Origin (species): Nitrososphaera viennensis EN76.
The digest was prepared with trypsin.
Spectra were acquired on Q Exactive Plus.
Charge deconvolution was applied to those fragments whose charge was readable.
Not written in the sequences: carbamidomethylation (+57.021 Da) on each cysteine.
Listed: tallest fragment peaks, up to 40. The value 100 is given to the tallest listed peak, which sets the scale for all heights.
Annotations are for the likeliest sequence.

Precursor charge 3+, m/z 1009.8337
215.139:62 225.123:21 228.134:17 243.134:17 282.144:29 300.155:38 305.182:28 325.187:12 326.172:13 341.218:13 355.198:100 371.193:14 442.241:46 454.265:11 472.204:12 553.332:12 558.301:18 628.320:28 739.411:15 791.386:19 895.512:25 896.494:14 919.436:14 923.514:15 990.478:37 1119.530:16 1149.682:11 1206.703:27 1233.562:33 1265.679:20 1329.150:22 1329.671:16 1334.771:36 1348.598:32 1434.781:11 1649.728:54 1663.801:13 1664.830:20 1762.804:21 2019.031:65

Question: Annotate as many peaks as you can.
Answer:
305.182 y3
442.241 y4
628.320 y5
791.386 y6
919.436 y7
990.478 y8
1119.530 y9
1233.562 y10
1348.598 y11
1649.728 y14
1762.804 y15
1329.150 y23²⁺
243.134 b2
300.155 b3
371.193 b4
923.514 b9
1265.679 b12
225.123 b2-H2O
282.144 b3-H2O
215.139 a2
326.172 internal PLD
454.265 internal PLDK
553.332 internal PLDKV
739.411 internal PLDKVW

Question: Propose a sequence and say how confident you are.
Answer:
  EIGAPLDKVWGVISDVDNEAQYWHGTK, 0.99